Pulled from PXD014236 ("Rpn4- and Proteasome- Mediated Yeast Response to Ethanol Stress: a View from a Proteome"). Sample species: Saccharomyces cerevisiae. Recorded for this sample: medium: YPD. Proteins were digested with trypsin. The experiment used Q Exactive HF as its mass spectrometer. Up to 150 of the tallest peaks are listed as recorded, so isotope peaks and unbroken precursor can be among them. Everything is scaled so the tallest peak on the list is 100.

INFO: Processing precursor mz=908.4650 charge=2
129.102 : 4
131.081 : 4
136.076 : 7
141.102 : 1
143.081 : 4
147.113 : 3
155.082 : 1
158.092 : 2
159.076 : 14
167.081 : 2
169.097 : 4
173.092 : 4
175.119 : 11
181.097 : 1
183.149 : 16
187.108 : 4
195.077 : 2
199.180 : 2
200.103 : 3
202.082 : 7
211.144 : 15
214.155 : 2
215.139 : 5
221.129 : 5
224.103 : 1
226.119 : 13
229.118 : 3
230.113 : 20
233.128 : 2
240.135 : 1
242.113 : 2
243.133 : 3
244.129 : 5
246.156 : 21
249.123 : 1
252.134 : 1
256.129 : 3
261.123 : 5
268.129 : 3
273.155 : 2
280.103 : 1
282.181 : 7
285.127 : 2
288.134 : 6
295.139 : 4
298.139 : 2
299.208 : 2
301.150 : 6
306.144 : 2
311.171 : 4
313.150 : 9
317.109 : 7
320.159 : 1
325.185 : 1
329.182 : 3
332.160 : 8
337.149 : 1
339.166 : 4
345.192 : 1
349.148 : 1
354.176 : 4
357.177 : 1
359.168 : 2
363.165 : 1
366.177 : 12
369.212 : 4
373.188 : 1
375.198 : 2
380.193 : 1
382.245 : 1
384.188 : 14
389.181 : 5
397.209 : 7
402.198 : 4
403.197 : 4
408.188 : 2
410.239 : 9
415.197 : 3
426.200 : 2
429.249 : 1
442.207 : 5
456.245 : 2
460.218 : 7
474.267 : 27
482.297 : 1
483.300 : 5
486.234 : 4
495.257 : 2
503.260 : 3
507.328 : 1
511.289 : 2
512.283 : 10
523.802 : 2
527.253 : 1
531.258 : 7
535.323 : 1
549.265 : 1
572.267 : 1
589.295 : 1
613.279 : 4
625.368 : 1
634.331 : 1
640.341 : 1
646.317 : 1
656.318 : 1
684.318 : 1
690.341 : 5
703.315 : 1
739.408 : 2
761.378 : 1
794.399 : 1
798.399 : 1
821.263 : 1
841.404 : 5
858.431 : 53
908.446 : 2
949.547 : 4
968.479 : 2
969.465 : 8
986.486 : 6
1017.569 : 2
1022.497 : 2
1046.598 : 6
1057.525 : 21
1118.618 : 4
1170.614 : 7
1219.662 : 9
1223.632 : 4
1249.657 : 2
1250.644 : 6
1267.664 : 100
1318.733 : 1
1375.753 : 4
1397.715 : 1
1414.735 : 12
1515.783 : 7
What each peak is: 175.119 = y1, 246.156 = y2, 375.198 = y3, 474.267 = y4, 589.295 = y5, 690.341 = y6, 761.378 = y7, 858.431 = y8, 986.486 = y9, 1057.525 = y10, 1170.614 = y11, 1267.664 = y12, 634.331 = y12²⁺, 1414.735 = y13, 1515.783 = y14, 159.076 = b2, 230.113 = b3, 301.150 = b4, 402.198 = b5, 549.265 = b6, 646.317 = b7, 158.092 = y1-NH3, 572.267 = y5-NH3, 841.404 = y8-NH3, 968.479 = y9-H2O, 969.465 = y9-NH3, 1249.657 = y12-H2O, 1250.644 = y12-NH3, 1397.715 = y13-NH3, 384.188 = b5-H2O, 531.258 = b6-H2O, 131.081 = a2, 273.155 = a4, 141.102 = internal PA-CO, 143.081 = internal AA, 155.082 = internal AT-H2O, 169.097 = internal PA, 173.092 = internal AT, 183.149 = internal PI-CO, 200.103 = internal AQ, 211.144 = internal PI, 221.129 = internal TF-CO, 226.119 = internal QP, 229.118 = internal VE, 244.129 = internal AAT, 249.123 = internal TF, 282.181 = internal PIA, 320.159 = internal ATF, 410.239 = internal PIAQ, 429.249 = internal FPIA, 613.279 = internal PATDVE
What it could be:
* SAAATFPIAQPATDVEAR, probability 0.99
Modifications: none
Molecular formula: C79H126N22O27
Theoretical neutral mass: 1814.9163 Da
Bond coverage: 16 of 17
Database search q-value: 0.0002
Specificity: one end was not made by the enzyme
Order taken from the database: S1-A2